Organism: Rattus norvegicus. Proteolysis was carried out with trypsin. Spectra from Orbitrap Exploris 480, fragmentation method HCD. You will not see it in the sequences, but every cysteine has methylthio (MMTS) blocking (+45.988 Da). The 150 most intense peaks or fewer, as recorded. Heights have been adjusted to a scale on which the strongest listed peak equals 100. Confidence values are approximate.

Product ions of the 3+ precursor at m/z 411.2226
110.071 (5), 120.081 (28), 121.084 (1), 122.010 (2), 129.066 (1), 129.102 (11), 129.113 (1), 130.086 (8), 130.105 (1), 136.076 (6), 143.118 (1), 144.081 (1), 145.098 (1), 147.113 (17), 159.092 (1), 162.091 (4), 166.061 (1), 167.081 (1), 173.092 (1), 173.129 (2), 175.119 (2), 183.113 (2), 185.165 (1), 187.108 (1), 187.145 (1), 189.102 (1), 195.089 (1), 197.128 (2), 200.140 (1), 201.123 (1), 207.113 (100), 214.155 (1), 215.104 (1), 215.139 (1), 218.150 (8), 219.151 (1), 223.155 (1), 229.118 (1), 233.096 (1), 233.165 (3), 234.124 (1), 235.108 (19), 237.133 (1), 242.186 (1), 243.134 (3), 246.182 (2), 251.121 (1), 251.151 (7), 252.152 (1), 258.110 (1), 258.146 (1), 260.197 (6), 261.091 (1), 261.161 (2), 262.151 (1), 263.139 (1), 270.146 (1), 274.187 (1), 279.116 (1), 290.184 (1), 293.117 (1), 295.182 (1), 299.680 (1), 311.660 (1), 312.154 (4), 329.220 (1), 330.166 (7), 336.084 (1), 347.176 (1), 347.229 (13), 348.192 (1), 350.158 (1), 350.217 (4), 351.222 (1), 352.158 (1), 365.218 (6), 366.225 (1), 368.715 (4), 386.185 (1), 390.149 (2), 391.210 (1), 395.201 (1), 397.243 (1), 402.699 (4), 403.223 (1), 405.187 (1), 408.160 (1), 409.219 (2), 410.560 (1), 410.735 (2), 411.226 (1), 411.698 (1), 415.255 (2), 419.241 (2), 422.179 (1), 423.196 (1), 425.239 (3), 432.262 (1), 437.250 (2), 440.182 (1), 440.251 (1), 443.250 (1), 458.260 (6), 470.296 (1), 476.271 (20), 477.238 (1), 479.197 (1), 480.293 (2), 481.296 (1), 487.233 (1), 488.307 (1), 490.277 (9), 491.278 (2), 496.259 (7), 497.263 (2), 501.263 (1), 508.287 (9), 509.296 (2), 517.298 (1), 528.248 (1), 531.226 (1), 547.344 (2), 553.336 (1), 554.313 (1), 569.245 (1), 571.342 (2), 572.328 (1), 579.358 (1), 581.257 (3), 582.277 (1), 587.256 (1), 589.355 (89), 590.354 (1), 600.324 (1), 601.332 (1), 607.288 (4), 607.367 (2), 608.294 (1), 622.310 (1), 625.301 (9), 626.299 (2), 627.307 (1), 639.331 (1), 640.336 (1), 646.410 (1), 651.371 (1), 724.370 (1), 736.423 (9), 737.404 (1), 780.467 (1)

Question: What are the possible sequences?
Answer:
1. LHVSAVEMFAK - confident, 99%

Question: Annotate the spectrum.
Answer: 110.07 = immonium H, 120.08 = immonium F, 121.08 = immonium F 13C, 129.10 = y1-H2O, 130.09 = y1-NH3, 130.11 = y1-H2O 13C, 147.11 = y1, 183.11 = y3^2, 187.11 = int(VS), 200.14 = y2-H2O, 201.12 = y2-NH3, 218.15 = y2, 219.15 = y2 13C, 223.16 = a2, 229.12 = int(VE), 233.10 = int(EM-CO), 237.13 = int(HV), 251.12 = int(MF-CO), 251.15 = b2, 252.15 = b2 13C, 258.15 = int(VSA), 261.09 = int(EM), 279.12 = int(MF), 348.19 = y3-NH3, 350.22 = b3, 351.22 = b3 13C, 365.22 = y3, 366.23 = y3 13C, 390.15 = int(EMF-H2O), 395.20 = int(HVSA), 408.16 = int(EMF), 419.24 = b4-H2O, 437.25 = b4, 479.20 = int(EMFA), 480.29 = a5, 481.30 = a5 13C, 490.28 = b5-H2O, 491.28 = b5-H2O 13C, 496.26 = y4, 497.26 = y4 13C, 508.29 = b5, 607.29 = y5-H2O, 608.29 = y5-H2O 13C, 625.30 = y5, 626.30 = y5 13C, 627.31 = y5 13C2, 724.37 = y6

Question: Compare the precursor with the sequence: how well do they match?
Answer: The deviation from the calculated m/z of 411.2216 is +2.3 ppm.